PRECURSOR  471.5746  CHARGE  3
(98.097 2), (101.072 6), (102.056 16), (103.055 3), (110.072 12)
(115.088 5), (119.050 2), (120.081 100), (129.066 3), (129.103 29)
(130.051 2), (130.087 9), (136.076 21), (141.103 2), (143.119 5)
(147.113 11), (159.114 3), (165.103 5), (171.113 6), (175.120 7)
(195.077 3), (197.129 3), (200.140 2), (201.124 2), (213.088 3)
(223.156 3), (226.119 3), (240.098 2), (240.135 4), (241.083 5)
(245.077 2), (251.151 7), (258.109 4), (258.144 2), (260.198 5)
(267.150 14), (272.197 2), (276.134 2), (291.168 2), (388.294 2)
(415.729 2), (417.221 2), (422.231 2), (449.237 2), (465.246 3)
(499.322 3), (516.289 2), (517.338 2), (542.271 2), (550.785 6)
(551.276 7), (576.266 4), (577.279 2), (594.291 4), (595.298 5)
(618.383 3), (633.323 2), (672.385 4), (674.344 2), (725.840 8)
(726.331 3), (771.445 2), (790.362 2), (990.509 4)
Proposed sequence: FFQEENTEKLK (secure, 99%)
Mods: none | Elemental formula: C64H97N15O21 | Calculated mass: 1411.6983 Da | Precursor error: +2.6 ppm | Bond coverage: 7 of 10 | Source protein: 26S proteasome non-ATPase regulatory subunit 12 (PSMD12, O00232) | Species: Homo sapiens | Neutral mass: 1411.702 Da | Order not fixed by the main ion series: F2-Q3, E4-N6
Ion assignments:
101.072 Q immonium
102.056 E immonium
120.081 F immonium
129.103 y1-H2O
130.087 y1-NH3
147.113 y1
240.098 int QE-H2O
240.135 int EK-H2O
258.109 int QE
258.144 int EK
260.198 y2
267.150 a2
276.134 int FQ
388.294 y3
422.231 y7-H2O²⁺
499.322 y4-H2O
517.338 y4
550.785 y9-H2O²⁺
551.276 y9-NH3²⁺
618.383 y5
633.323 y10²⁺
990.509 y8

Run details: Organism: Homo sapiens. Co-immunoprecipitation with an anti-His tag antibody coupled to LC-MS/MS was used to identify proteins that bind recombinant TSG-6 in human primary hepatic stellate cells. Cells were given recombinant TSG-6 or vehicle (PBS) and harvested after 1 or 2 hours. The sample: material: primary hepatic stellate cells; treatment: vehicle (PBS); time: 1 h; extract: anti-His tag co-immunoprecipitation. The digest was prepared with trypsin. Mass spectrometer Orbitrap Fusion, fragmentation HCD.